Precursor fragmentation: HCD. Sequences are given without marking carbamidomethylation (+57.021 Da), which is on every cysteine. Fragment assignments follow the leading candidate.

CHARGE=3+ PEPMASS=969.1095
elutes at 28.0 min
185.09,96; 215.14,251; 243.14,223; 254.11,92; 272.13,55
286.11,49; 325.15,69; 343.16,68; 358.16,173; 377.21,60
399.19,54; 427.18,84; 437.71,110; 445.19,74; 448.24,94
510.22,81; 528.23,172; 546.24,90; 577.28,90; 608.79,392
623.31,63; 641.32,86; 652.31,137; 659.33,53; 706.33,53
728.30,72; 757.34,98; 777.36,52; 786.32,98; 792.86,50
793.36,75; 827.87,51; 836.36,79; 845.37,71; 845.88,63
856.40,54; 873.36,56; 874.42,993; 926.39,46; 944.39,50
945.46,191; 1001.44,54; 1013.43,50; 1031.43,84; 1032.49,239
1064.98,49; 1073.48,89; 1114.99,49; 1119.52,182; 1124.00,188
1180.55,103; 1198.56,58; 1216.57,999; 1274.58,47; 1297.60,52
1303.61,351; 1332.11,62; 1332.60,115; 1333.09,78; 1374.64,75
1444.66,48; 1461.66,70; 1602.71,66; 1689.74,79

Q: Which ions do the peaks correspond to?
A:
377.21 → y3 +TEK
448.24 → y4 +A
577.28 → y5 +E
706.33 → y6 +E
777.36 → y7 +A
874.42 → y8 +P
437.71 → y8²⁺
945.46 → y9 +A
1032.49 → y10 +S
1119.52 → y11 +S
1216.57 → y12 +P
608.79 → y12²⁺
1303.61 → y13 +S
652.31 → y13²⁺
1374.64 → y14 +A
1461.66 → y15 +S
1001.44 → y19²⁺
1073.48 → y21²⁺ +GS
1124.00 → y22²⁺ +T
1180.55 → y23²⁺ +I
1274.58 → y25²⁺ +ST
1332.11 → y26²⁺ +D
243.14 → b2 +LE
358.16 → b3 +D
445.19 → b4 +S
546.24 → b5 +T
659.33 → b6 +I
1297.60 → b12
1444.66 → b13 +M[Oxidation]
1602.71 → b15 +SA
1689.74 → b16 +S
845.37 → b16²⁺
1064.98 → b21²⁺
856.40 → y8-H2O
1198.56 → y12-H2O
1114.99 → y22-H2O²⁺
427.18 → b4-H2O
528.23 → b5-H2O
641.32 → b6-H2O
757.34 → b14-H2O²⁺
792.86 → b15-H2O²⁺
793.36 → b15-NH3²⁺
836.36 → b16-H2O²⁺
215.14 → a2
185.09 → int. SP
254.11 → int. SPS-H2O
272.13 → int. SPS
343.16 → int. SASP
1332.60 → y26²⁺ M+1

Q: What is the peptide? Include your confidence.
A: LEDSTITGSHQQM[Oxidation]SASPSSAPAEEATEK
Assignment confidence: 99%

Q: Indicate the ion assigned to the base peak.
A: Peak at m/z 1216.57, assigned y12: the last 12 residues (PSSAPAEEATEK), charge 1+.

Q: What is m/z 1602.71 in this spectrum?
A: The peak at m/z 1602.71 is b15: the first 15 residues (LEDSTITGSHQQMSA), charge 1+.